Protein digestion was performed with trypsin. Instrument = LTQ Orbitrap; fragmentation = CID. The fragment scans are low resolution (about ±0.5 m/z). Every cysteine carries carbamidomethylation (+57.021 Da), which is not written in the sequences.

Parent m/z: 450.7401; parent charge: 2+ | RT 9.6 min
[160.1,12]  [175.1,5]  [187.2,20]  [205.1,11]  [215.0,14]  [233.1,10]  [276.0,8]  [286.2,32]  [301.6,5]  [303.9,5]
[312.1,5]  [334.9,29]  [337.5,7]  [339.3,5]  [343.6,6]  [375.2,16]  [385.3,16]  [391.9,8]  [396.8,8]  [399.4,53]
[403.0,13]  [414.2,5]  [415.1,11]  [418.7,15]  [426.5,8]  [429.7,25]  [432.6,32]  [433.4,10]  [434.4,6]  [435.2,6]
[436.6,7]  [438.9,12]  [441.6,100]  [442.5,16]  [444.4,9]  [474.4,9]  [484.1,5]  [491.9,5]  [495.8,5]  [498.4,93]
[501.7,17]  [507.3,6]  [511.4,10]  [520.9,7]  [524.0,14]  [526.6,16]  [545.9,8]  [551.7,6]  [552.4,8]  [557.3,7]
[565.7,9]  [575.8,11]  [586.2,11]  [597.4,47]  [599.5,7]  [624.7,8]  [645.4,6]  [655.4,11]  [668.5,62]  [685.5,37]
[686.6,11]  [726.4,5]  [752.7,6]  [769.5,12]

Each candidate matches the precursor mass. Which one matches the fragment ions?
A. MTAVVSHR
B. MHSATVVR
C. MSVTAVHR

Chosen: A (MTAVVSHR). The b and y ion matches total 13 for A, 5 for B and 5 for C.

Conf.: 99%
Marked peaks:
175.1 y1
312.1 y2
399.4 y3
498.4 y4
597.4 y5
668.5 y6
334.9 y6++
769.5 y7
233.1 b2
726.4 b7
215.0 b2-H2O
286.2 b3-H2O
205.1 a2
385.3 b4-H2O or y7++
441.6 p-H2O++